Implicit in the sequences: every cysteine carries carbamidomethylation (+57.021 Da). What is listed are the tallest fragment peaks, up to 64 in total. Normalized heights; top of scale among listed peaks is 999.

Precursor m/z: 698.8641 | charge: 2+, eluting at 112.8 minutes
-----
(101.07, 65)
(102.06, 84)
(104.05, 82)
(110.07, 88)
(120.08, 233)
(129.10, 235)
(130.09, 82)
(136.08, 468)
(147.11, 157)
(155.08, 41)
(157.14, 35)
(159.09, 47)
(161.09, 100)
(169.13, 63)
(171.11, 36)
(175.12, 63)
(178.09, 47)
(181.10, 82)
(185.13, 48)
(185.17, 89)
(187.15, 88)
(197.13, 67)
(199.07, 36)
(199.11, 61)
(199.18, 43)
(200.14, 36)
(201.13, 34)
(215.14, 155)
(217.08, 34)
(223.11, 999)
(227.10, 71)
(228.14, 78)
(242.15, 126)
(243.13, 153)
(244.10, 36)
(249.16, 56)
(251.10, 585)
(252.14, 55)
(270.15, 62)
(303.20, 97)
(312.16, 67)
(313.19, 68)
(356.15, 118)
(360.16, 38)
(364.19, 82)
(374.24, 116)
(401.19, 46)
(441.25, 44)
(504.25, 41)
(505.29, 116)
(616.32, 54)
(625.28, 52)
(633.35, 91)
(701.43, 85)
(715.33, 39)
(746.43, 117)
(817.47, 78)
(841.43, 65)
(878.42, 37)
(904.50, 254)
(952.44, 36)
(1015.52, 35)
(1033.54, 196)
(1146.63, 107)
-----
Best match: SYLESAIQMAGVK
Confidence: 0.99
Modifications: none
Molecular formula: C61H101N15O20S
Precursor error: +4.9 ppm
Intensity explained: 69%
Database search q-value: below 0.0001
Source protein: Peroxin-3 (PEX3, A0A1D8PE25)
Protein positions: 181-193
Organism: Candida albicans
Residues whose order the peaks leave open: S1-Y2, G11-V12
Annotation:
ion	m/z
immonium Q	101.07
immonium E	102.06
immonium M	104.05
y1-H2O	129.10
y1-NH3	130.09
immonium Y	136.08
y1	147.11
int. AI-CO	157.14
int. AI	185.13
int. ES-H2O	199.07
int. LE-CO	215.14
int. ES	217.08
a2	223.11
int. AGV	228.14
int. IQ	242.15
int. LE	243.13
b2	251.10
y3	303.20
int. AIQ	313.19
b3	364.19
y4	374.24
y5	505.29
y6-NH3	616.32
y6	633.35
y7	746.43
y8	817.47
y9	904.50
y10-H2O	1015.52
y10	1033.54
y11	1146.63

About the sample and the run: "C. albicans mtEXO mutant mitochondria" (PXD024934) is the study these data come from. Taxonomy: Candida albicans. Sample details: material: isolated mitochondria; extract: FASP trypsin digest. Enzyme: trypsin. Mass spectrometer: LTQ Orbitrap Elite. Fragmentation method: HCD.